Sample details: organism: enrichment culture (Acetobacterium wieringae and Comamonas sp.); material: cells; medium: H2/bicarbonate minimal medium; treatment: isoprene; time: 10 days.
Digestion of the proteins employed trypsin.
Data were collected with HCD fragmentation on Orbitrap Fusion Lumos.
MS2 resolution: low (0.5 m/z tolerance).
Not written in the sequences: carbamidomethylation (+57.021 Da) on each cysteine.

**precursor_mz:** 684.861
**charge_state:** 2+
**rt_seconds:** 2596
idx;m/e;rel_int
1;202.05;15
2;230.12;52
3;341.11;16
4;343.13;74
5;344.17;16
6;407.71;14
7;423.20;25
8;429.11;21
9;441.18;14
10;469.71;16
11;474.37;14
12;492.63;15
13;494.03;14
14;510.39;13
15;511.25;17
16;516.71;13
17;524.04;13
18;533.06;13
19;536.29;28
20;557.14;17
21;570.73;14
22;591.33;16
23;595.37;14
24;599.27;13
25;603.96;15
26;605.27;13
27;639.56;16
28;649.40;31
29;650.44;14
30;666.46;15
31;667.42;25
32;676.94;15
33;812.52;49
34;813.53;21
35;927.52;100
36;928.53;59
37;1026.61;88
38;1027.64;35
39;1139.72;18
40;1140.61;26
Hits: {"NDLVDYLITFR": 0.99}
Mods: none
Theoretical neutral mass: 1367.7085 Da
Intensity explained: 62%
Backbone bonds with an ion: 7 of 10
Precursor neutral mass: 1367.707 Da
Stretches of unproven order: N1-D2, T9-R11
Ions assigned:
202.05: a(2)+
230.12: b(2)+
343.13: b(3)+
423.20: y(3)+
536.29: y(4)+
557.14: b(5)+
649.40: y(5)+
650.44: y(5)+ iso1
812.52: y(6)+
813.53: y(6)+ iso1
927.52: y(7)+
928.53: y(7)+ iso1
1026.61: y(8)+
1027.64: y(8)+ iso1
1139.72: y(9)+